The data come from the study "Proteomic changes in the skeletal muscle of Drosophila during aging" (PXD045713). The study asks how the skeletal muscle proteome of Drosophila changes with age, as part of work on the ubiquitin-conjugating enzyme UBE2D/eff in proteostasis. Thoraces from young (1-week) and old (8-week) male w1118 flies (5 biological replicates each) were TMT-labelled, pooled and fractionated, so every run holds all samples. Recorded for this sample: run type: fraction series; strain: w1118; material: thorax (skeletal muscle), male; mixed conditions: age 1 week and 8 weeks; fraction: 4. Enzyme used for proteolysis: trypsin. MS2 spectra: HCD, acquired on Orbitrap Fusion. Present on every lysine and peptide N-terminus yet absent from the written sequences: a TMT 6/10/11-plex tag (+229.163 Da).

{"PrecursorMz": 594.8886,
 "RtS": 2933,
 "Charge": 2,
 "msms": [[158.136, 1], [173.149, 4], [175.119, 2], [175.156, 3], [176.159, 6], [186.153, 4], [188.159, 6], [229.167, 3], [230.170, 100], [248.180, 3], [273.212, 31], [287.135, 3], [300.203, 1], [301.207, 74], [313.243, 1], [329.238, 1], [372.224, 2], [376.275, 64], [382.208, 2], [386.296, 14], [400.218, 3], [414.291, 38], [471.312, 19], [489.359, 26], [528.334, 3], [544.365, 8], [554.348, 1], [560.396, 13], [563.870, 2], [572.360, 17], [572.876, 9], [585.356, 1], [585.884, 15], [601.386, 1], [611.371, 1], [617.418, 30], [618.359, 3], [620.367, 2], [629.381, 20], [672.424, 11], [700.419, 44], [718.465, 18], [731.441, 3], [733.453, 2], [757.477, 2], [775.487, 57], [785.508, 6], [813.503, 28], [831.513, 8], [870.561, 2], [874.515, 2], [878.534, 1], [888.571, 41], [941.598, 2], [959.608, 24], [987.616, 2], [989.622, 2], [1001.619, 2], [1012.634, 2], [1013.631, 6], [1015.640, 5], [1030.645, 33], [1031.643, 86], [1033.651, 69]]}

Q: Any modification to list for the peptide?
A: No modification to report.

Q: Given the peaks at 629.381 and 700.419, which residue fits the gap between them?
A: Difference 71.038, in line with alanine (A) (residue mass 71.037).

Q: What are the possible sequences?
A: ALGTGAIK
ID confidence: firm

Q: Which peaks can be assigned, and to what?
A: tag ion (230.170); a1 (273.212); int. GTGA (287.135); b1 (301.207); y1 (376.275); a2 (386.296); b2 (414.291); b3 (471.312); y2 (489.359); a4 (544.365); b4-H2O (554.348); y3 (560.396); b4 (572.360); prec-H2O++ (585.884); a5 (601.386); b5-H2O (611.371); y4 (617.418); b5 (629.381); a6 (672.424); b6 (700.419); y5 (718.465); y6-H2O (757.477); y6 (775.487); a7 (785.508); b7 (813.503); y7-H2O (870.561); y7 (888.571)

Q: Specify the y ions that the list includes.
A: y1, y2, y3, y4, y5, y6 and y7.